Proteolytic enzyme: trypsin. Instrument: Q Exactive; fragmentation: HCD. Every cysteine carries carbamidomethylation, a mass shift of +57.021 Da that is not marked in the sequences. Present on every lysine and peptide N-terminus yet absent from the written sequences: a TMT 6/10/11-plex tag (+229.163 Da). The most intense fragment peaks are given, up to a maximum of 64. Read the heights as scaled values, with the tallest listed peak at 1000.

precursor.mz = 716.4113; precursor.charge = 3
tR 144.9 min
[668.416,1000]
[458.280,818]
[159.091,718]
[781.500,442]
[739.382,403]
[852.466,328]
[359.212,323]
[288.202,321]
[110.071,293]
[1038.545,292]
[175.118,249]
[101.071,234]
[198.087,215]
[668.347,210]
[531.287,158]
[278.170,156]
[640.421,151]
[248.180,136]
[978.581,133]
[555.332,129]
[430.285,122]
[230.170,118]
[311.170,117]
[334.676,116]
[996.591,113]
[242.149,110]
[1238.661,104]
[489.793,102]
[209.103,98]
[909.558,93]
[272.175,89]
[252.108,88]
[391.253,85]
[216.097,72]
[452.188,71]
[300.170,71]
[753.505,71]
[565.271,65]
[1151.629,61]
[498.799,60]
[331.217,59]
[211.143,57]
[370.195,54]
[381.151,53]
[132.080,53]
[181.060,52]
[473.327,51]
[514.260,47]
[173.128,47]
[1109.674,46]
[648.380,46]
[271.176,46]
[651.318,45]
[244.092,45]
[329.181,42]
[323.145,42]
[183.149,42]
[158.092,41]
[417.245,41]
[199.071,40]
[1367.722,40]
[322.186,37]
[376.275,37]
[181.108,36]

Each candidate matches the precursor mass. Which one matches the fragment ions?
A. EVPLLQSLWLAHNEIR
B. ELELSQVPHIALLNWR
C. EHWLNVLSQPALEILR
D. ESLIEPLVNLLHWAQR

EVPLLQSLWLAHNEIR, listed as A.

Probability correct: 0.99
Ions assigned:
175.118 → y1 +R
288.202 → y2 +I
417.245 → y3 +E
531.287 → y4 +N
668.347 → y5 +H
334.676 → y5^2
739.382 → y6 +A
370.195 → y6^2
852.466 → y7 +L
1038.545 → y8 +W
1151.629 → y9 +L
1238.661 → y10 +S
359.212 → b1 +E
458.280 → b2 +V
555.332 → b3 +P
668.416 → b4 +L
781.500 → b5 +L
909.558 → b6 +Q
996.591 → b7 +S
1109.674 → b8 +L
158.092 → y1-NH3
271.176 → y2-NH3
514.260 → y4-NH3
651.318 → y5-NH3
978.581 → b7-H2O
331.217 → a1
430.285 → a2
640.421 → a4
753.505 → a5
181.108 → int AH-CO
183.149 → int PL-CO
198.087 → int QS-H2O
209.103 → int AH
211.143 → int PL
216.097 → int QS
242.149 → int LQ
244.092 → int NE
252.108 → int HN
272.175 → int LW-CO
300.170 → int LW
311.170 → int LQS-H2O
322.186 → int LAH
323.145 → int AHN
329.181 → int LQS
381.151 → int HNE
452.188 → int AHNE
101.071 → imm(Q)
110.071 → imm(H)
159.091 → imm(W)
230.170 → tag ion